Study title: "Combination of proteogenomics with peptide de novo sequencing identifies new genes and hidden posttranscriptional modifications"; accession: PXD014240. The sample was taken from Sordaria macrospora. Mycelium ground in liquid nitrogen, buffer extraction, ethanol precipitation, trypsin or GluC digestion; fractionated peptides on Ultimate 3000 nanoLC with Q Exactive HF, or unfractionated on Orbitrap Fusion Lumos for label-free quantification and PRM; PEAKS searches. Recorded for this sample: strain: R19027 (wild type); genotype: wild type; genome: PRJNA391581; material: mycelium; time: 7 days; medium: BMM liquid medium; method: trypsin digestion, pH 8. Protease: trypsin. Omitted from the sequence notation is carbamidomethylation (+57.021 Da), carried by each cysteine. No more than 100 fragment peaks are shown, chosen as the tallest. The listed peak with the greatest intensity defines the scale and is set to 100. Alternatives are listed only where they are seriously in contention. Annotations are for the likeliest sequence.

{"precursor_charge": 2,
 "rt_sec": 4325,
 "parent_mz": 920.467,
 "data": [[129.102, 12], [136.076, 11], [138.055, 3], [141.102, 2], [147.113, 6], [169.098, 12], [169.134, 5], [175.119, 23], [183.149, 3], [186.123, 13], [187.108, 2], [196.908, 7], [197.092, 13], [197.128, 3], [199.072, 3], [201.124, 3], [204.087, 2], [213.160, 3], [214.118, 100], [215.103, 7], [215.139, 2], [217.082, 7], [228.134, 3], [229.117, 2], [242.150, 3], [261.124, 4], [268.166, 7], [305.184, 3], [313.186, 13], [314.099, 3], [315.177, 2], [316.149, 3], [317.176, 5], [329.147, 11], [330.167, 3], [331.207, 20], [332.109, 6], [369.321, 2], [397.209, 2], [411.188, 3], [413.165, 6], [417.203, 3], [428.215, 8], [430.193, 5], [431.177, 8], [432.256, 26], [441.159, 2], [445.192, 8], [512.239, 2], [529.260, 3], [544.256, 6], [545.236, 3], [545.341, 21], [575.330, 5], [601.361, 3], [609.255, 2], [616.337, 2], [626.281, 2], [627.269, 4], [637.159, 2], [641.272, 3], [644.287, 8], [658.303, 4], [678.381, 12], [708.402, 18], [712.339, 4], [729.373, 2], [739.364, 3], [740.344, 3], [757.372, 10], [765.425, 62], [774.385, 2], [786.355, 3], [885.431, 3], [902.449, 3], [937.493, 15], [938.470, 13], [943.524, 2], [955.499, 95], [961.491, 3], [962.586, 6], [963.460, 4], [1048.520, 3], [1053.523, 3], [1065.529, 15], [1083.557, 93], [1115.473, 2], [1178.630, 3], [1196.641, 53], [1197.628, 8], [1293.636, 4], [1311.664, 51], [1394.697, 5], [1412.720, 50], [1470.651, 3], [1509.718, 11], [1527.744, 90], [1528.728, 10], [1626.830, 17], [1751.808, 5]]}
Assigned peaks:
- y1+ +R, 175.119
- y3+ +GV, 331.207
- y4+ +T, 432.256
- y5+ +L, 545.341
- y6+ +Y, 708.402
- y7+ +G, 765.425
- y8+ +W[+3.9949], 955.499
- y9+ +Q, 1083.557
- y10+ +L, 1196.641
- y11+ +D, 1311.664
- y12+ +T, 1412.720
- y13+ +D, 1527.744
- b2+ +VN, 214.118
- b3+ +V, 313.186
- b4+ +D, 428.215
- b5+ +T, 529.260
- b6+ +D, 644.287
- b7+ +L, 757.372
- b8+ +Q, 885.431
- b13+, 1509.718
- y8-H2O+, 937.493
- y8-NH3+, 938.470
- y10-H2O+, 1178.630
- y12-H2O+, 1394.697
- b2-NH3+, 197.092
- b4-NH3+, 411.188
- b5-NH3+, 512.239
- b6-H2O+, 626.281
- b7-H2O+, 739.364
- b7-NH3+, 740.344
- a2+, 186.123
- a7+, 729.373
- internal VD-CO, 187.108
- internal LT-H2O, 197.128
- internal DT-H2O, 199.072
- internal DL-CO, 201.124
- internal VD, 215.103
- internal LT, 215.139
- internal DT, 217.082
- internal DL, 229.117
- internal LQ, 242.150
- internal DTD-H2O, 314.099
- internal VDT, 316.149
- internal NVD, 329.147
- internal TDL, 330.167
- internal DTD, 332.109
- internal NVDT, 430.193
- internal VDTD, 431.177
- internal DTDL, 445.192
- immonium Y, 136.076
Best hit: VNVDTDLQW[+3.9949]GYLTGVR - 90%
Formula: C81H126N22O27; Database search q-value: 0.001; Protein match: Fructose-bisphosphate aldolase (SMACR_08213, A0A8S8ZDL3); Location: 289-304; Protein's organism: Sordaria macrospora; Order not shown by the fragments: V1-N2, G14-V15